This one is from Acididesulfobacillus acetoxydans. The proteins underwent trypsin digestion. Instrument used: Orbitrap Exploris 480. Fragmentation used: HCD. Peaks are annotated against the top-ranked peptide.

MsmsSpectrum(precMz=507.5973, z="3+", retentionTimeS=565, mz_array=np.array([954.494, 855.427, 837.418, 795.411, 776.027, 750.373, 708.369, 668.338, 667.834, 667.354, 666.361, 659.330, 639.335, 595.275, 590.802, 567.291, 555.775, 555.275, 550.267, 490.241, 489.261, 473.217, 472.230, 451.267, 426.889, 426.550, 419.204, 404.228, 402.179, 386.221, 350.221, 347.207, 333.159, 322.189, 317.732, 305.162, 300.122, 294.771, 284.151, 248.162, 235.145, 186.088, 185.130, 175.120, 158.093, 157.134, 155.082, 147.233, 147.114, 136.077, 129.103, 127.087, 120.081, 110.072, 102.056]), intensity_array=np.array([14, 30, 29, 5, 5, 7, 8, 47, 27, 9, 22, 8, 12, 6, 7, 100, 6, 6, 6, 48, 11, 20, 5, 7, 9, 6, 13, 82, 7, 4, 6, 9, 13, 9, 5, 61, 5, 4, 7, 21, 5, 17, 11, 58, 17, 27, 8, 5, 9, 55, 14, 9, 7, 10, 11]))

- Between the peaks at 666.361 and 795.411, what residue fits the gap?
  The spacing of 129.050 matches glutamate (E), whose residue mass is 129.043.

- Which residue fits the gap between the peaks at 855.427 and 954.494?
  A gap of 99.067 fits valine (V), residue mass 99.068.

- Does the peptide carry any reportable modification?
  None.

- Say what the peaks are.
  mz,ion
102.056,E immonium
110.072,H immonium
136.077,Y immonium
158.093,y1-NH3+
175.120,y1+
284.151,y5++
347.207,y3+
350.221,b3+
386.221,y4-H2O+
404.228,y4+
451.267,b4+
550.267,y5-NH3+
567.291,y5+
666.361,y6+
708.369,b7-H2O+
795.411,y7+
837.418,b8-H2O+
855.427,b8+
954.494,b9+

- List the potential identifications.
  * IVHTSTSEVYGTAR (0.99)

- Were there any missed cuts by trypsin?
  No, none.

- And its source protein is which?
  NAD dependent epimerase/dehydratase, LLPSF_EDH_00030 family (DEACI_2051, A0A8S0Y0I8), residues 170 to 183.

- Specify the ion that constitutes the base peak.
  At m/z 567.291 the ion is y5+, which denotes the last 5 residues (YGTAR), charge 1+.